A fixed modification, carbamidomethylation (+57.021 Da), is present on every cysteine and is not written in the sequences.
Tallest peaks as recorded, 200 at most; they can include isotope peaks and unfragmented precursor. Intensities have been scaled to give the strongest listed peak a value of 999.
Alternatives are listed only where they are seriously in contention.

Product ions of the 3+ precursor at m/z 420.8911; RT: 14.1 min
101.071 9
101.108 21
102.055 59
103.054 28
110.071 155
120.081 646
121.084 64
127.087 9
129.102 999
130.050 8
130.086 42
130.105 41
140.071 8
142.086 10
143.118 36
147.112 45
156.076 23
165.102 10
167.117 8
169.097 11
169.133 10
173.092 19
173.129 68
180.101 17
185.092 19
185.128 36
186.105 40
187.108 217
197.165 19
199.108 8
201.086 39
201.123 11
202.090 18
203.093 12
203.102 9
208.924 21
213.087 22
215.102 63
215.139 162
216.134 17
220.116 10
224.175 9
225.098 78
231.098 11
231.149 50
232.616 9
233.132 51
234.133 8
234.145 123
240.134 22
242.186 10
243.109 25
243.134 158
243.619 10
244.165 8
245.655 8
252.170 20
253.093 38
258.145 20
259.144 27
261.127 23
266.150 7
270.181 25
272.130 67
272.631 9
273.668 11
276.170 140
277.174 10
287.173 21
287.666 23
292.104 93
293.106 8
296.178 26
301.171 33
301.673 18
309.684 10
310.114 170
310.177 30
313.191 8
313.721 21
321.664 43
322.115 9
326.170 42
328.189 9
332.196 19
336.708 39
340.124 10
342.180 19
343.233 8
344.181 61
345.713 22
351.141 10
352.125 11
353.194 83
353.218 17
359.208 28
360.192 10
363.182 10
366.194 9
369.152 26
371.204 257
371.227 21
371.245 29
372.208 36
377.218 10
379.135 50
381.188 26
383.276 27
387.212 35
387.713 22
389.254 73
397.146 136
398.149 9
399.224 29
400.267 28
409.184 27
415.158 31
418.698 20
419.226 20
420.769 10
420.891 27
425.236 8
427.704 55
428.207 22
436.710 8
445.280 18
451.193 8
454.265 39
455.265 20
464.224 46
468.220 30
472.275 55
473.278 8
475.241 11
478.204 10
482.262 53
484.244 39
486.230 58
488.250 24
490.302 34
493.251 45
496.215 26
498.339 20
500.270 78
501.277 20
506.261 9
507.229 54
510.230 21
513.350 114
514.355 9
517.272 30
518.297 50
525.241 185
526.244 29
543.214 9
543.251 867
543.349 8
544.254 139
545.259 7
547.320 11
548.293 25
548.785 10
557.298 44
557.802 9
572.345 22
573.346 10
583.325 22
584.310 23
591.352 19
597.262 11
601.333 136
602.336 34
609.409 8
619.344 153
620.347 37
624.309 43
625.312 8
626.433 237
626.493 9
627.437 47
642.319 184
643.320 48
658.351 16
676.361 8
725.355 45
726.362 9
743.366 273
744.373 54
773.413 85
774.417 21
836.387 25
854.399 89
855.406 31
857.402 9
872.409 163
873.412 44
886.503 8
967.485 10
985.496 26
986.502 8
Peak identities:
147.112: y1
234.145: y2
371.204: y3
186.105: y3(2+)
486.230: y4
243.619: y4(2+)
543.251: y5
272.130: y5(2+)
642.319: y6
321.664: y6(2+)
743.366: y7
872.409: y8
436.710: y8(2+)
985.496: y9
493.251: y9(2+)
557.298: y10(2+)
276.170: b2
389.254: b3
518.297: b4
619.344: b5
310.177: b5(2+)
129.102: y1-H2O
130.086: y1-NH3
216.134: y2-H2O
353.194: y3-H2O
468.220: y4-H2O
525.241: y5-H2O
624.309: y6-H2O
725.355: y7-H2O
363.182: y7-H2O(2+)
854.399: y8-H2O
427.704: y8-H2O(2+)
967.485: y9-H2O
484.244: y9-H2O(2+)
548.293: y10-H2O(2+)
259.144: b2-NH3
371.245: b3-H2O
601.333: b5-H2O
301.171: b5-H2O(2+)
490.302: a4
591.352: a5
420.891: parent(3+)
173.129: internal TV-CO
201.123: internal TV
203.102: internal ET-CO
213.087: internal ET-H2O
215.139: internal IE-CO
225.098: internal HS
231.098: internal ET
240.134: internal TVG-H2O
242.186: internal KI
243.134: internal IE
253.093: internal DH
258.145: internal TVG
310.114: internal GDH
322.115: internal DHS-H2O
326.170: internal IET-H2O
340.124: internal DHS
344.181: internal IET
353.218: internal KIE-H2O
371.227: internal KIE
397.146: internal GDHS
409.184: internal VGDH
472.275: internal KIET
101.108: immonium K
102.055: immonium E
110.071: immonium H
120.081: immonium F
121.084: immonium F 13C
130.105: y1-H2O 13C
272.631: y5(2+) 13C
277.174: b2 13C
301.673: b5-H2O(2+) 13C
372.208: y3 13C
398.149: internal GDHS 13C
428.207: y8-H2O(2+) 13C
473.278: internal KIET 13C
526.244: y5-H2O 13C
544.254: y5 13C
545.259: y5 13C2
557.802: y10(2+) 13C
602.336: b5-H2O 13C
620.347: b5 13C
625.312: y6-H2O 13C
643.320: y6 13C
726.362: y7-H2O 13C
744.373: y7 13C
855.406: y8-H2O 13C
873.412: y8 13C
986.502: y9 13C
Candidate: FKIETVGDHSK, probability 99%
Error: +0.4 ppm
Share of listed intensity explained: 72%
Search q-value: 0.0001
Protein match: Myomesin-2 (MYOM2, P54296)
Protein positions: 956-966
Species: Homo sapiens
Residues the ladder does not order: none

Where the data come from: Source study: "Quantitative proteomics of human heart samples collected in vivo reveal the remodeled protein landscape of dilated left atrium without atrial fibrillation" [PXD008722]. In terms of species, the sample is from Homo sapiens. Recorded for this sample: material: right atrium biopsy; clinical group: mitral valve regurgitation; fraction: 8. Digestion of the proteins employed trypsin. Fragment spectra were generated by HCD and measured on Q Exactive.